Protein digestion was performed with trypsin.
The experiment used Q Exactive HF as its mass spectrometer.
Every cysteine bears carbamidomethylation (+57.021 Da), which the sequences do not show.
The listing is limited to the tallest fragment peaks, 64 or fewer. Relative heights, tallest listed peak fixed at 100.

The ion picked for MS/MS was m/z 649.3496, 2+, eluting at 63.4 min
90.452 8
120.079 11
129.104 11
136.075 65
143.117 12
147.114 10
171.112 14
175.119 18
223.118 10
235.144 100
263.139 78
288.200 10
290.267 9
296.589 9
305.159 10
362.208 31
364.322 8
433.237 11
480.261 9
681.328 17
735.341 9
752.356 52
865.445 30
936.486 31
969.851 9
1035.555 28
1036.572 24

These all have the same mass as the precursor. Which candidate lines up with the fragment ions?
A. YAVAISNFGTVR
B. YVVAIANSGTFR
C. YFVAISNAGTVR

B

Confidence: 99%
Peak labels:
- 120.079: F immonium
- 136.075: Y immonium
- 143.117: int VA-CO
- 171.112: int VA
- 175.119: y1
- 235.144: a2
- 263.139: b2
- 305.159: y2-NH3
- 362.208: b3
- 433.237: b4
- 480.261: y4
- 681.328: y6
- 735.341: y7-NH3
- 752.356: y7
- 865.445: y8
- 936.486: y9
- 1035.555: y10